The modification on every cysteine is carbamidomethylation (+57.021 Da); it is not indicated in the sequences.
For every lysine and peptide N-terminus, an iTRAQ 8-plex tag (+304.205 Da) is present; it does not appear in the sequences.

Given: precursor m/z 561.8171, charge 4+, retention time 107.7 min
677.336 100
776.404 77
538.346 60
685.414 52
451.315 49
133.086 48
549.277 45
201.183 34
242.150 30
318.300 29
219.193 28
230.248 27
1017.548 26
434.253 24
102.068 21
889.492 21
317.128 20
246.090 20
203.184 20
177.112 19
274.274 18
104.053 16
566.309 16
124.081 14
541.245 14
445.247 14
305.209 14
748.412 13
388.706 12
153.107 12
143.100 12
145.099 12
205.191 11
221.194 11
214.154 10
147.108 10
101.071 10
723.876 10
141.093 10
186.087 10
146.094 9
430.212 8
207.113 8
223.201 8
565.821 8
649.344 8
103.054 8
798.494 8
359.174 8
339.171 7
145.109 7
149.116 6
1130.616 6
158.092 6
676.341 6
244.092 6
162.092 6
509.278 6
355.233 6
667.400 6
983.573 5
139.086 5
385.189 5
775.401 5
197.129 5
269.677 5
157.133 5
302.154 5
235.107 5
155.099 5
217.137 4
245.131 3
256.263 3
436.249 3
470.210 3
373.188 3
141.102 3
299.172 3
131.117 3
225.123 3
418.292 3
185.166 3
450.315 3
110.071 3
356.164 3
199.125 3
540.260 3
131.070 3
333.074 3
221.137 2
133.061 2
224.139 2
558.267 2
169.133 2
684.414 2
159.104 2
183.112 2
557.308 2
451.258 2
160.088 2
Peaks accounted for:
- immonium Q, 101.071
- immonium M, 104.053
- NA-CO internal, 158.092
- NA internal, 186.087
- FS-CO internal, 207.113
- IQ-CO internal, 214.154
- LM-CO internal, 217.137
- FS internal, 235.107
- IQ internal, 242.150
- DQ internal, 244.092
- LM internal, 245.131
- MN internal, 246.090
- y2^2, 269.677
- whole tag, 305.209
- MNA internal, 317.128
- IQL internal, 355.233
- LMN internal, 359.174
- QLM internal, 373.188
- LMNA internal, 430.212
- b1, 434.253
- y1, 451.315
- y2, 538.346
- b2, 549.277
- p-H2O^4, 557.308
- a3, 649.344
- y3-H2O, 667.400
- b3, 677.336
- y3, 685.414
- a4, 748.412
- b4, 776.404
- y4, 798.494
- b5, 889.492
- y6, 983.573
- b6, 1017.548
Proposed peptide: EDQVIQLMNAIFSK 99%
Molecular formula: C86[13C]14H166N24[15N]2O29S; Calculated mass: 2243.2445 Da; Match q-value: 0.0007; Protein's organism: Homo sapiens

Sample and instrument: Sample origin: Homo sapiens. Recorded for this sample: material: uterosacral ligament connective tissue. The digest was prepared with trypsin. Tandem mass spectra were obtained on Q Exactive.